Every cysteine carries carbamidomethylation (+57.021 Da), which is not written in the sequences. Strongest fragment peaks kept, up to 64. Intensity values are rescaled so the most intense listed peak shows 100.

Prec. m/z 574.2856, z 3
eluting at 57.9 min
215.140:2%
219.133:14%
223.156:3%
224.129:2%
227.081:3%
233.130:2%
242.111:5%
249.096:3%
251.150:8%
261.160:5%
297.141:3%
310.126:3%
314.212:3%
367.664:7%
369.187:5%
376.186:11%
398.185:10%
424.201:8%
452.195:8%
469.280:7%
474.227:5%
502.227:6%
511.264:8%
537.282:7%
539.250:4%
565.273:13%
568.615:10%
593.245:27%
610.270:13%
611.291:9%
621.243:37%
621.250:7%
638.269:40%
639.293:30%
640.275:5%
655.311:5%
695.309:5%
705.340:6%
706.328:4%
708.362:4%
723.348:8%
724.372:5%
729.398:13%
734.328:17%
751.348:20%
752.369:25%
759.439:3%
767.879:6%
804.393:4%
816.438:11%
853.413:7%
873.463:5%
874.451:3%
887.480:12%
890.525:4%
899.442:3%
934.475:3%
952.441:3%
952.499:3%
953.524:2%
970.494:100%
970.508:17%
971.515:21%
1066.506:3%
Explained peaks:
ion	m/z
int(IT)	215.140
y2	219.133
int(HI-CO)	223.156
int(PGS)	242.111
int(HI)	251.150
y3-H2O	314.212
b6-NH3(2+)	367.664
b6(2+)	376.186
int(PYH)	398.185
y4	469.280
int(PGSPY)	502.227
int(PYHI)	511.264
p-NH3(3+)	568.615
a5	610.270
b5-NH3	621.243
b5	638.269
int(PGSPYH)	639.293
b12(2+)	695.309
y6	729.398
b6-NH3	734.328
b6	751.348
y14(2+)	767.879
y7	816.438
y8	873.463
y9-H2O	952.499
y9	970.494
Rank 1: WGEQHIPGSPYHITV
Assignment confidence: 99%
Mods: none
Calculated monoisotopic mass: 1719.8369 Da
Intensity explained: 60%
Cleavages seen: 9 of 14
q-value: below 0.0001
Neutral mass: 1719.835 Da
Residues whose order the peaks leave open: G2-H5, P10-Y11, T14-V15

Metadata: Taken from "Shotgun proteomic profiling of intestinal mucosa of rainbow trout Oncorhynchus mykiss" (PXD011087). In terms of species, the sample is from Oncorhynchus mykiss. Conditions of this sample: material: posterior intestinal mucosa; treatment: mock exposure (sterile tryptic soya broth); time: 3 days post exposure; extract: FASP tryptic digest. The proteins had been digested by trypsin. Spectra were acquired on TripleTOF 5600.